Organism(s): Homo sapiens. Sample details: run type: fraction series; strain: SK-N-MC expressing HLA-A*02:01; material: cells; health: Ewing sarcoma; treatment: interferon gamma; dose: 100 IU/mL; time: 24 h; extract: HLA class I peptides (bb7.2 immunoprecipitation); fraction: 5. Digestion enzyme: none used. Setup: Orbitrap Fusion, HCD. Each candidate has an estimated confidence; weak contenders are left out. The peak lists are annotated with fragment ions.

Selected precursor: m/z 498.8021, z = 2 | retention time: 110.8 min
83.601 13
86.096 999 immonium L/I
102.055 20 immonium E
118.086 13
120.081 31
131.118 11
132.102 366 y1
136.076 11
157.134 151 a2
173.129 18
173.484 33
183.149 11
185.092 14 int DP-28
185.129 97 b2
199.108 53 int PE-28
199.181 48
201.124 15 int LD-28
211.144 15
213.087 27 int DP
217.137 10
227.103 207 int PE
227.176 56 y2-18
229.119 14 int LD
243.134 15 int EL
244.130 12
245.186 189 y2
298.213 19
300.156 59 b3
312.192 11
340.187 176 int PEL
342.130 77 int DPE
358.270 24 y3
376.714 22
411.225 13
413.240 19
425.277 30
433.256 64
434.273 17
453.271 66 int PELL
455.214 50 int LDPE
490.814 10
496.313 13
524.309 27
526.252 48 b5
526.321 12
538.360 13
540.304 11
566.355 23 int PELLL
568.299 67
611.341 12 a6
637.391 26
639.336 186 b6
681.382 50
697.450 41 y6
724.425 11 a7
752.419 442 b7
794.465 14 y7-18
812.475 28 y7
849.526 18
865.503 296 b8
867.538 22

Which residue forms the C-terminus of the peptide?
Leucine or isoleucine, i.e. L/I.

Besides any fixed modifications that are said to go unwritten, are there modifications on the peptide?
No modifications to list.

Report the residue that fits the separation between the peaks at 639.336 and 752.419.
Gap: 113.083 | Match: leucine or isoleucine (L/I) | Residue mass: 113.084

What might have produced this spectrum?
ALDPELLLL
Confidence: 99%